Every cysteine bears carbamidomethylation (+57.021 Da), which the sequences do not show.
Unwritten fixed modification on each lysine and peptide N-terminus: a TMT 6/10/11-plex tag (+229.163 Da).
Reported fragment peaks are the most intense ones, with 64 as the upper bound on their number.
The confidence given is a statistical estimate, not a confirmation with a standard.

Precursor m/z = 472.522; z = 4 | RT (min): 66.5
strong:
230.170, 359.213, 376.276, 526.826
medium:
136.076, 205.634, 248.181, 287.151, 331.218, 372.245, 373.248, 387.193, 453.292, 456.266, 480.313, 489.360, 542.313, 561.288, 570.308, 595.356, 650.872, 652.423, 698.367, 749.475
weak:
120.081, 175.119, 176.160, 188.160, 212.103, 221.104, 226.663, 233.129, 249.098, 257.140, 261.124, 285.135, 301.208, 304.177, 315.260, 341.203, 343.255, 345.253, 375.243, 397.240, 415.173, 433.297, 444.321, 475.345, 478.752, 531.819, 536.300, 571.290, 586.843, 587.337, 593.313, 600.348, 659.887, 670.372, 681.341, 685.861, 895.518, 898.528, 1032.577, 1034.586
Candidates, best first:
1. EPNQHFRPYLK [0.99]
PTMs: only the fixed ones
Molecular formula: C82[13C]8H137N21[15N]2O21
Calculated mass: 1886.0568 Da
Intensity explained: 68%
Backbone bonds with an ion: 10 of 10
Source protein: Ectonucleotide pyrophosphatase/phosphodiesterase family member 1 (Enpp1, P06802)
Residues: 464-474
Taxon: Mus musculus
Fragment assignments: 120.081 (imm. F), 136.076 (imm. Y), 212.103 (int(PN)), 230.170 (intact tag), 233.129 (int(PY-CO)), 257.140 (int(HF-CO)), 261.124 (int(PY)), 285.135 (int(HF)), 304.177 (int(FR)), 331.218 (a1), 359.213 (b1), 375.243 (y4 2+), 376.276 (y1), 397.240 (y7 3+), 453.292 (y5 2+), 456.266 (b2), 489.360 (y2), 526.826 (y6 2+), 542.313 (a3), 561.288 (b7-NH3 2+), 570.308 (b3), 586.843 (y7-NH3 2+), 595.356 (y7 2+), 650.872 (y8-NH3 2+), 652.423 (y3), 670.372 (a4), 681.341 (b4-NH3), 698.367 (b4), 749.475 (y4)

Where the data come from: Sample organism: Mus musculus. Recorded for this sample: material: spinal cord, Triton X-100 insoluble fraction; extract: 0.5% Triton X-100 insoluble fraction. The protease used was trypsin. Acquired on Orbitrap Fusion Lumos.